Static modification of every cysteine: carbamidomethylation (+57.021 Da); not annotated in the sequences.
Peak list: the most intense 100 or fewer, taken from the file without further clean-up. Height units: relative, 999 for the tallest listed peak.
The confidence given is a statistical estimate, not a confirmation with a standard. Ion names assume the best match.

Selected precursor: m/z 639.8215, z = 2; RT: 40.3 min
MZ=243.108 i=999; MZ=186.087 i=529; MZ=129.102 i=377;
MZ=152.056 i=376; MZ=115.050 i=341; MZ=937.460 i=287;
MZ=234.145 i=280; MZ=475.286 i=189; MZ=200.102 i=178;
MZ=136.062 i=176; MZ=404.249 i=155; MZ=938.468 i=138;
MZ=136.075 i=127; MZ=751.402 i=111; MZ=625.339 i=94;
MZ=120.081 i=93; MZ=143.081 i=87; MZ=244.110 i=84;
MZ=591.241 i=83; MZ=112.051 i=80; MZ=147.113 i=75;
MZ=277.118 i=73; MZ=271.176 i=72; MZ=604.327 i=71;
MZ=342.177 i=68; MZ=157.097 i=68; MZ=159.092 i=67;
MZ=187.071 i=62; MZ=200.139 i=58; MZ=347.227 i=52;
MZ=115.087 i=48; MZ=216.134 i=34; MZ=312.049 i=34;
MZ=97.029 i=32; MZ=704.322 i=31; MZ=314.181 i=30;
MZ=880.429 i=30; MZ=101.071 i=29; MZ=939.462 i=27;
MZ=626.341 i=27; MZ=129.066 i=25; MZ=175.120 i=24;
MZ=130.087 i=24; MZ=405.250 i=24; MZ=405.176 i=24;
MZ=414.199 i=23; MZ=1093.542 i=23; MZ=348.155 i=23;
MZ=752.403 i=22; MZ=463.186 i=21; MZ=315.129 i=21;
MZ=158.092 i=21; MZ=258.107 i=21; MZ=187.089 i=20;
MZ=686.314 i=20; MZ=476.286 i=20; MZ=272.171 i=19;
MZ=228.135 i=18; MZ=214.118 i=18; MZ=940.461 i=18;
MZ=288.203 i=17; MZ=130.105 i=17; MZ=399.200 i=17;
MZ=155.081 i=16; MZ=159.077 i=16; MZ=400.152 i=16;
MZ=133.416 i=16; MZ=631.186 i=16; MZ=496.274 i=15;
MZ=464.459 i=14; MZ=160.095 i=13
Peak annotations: [(147.113, "y1"), (234.145, "y2"), (347.227, "y3"), (404.249, "y4"), (475.286, "y5"), (604.327, "y6"), (751.402, "y7"), (880.429, "y8"), (937.460, "y9"), (1093.542, "y11"), (115.050, "b1"), (186.087, "b2"), (243.108, "b3"), (342.177, "b4"), (399.200, "b5"), (129.102, "y1-H2O"), (130.087, "y1-NH3"), (216.134, "y2-H2O"), (158.092, "a2"), (314.181, "a4"), (101.071, "internal-AG-CO"), (129.066, "internal-AG"), (157.097, "internal-GV"), (159.077, "internal-GE-CO"), (187.071, "internal-GE"), (214.118, "internal-GVG"), (228.135, "internal-AGV"), (258.107, "internal-EAG"), (277.118, "internal-EF"), (348.155, "internal-FEA"), (405.176, "internal-FEAG"), (120.081, "immonium F"), (130.105, "y1-H2O M+1"), (187.089, "b2 M+1"), (244.110, "b3 M+1"), (405.250, "y4 M+1"), (476.286, "y5 M+1"), (752.403, "y7 M+1"), (938.468, "y9 M+1")]
Match: [+43.0058]-AAGVGEFEAGISK (secure, 99%)
Modified residues: carbamylation on the N-terminus | Chemical formula: C55H87N15O20 | Precursor mass error: +2.6 ppm | Measured neutral mass: 1277.628 Da | Order not shown by the fragments: none

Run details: Sample organism: Homo sapiens. Recorded for this sample: material: lung tissue; clinical group: lung squamous cell carcinoma tumor; method: label-free LC-MS/MS, Q Exactive, basic reversed-phase fractionation; fraction: bRPLC fraction 05. The experiment used HCD for fragmentation.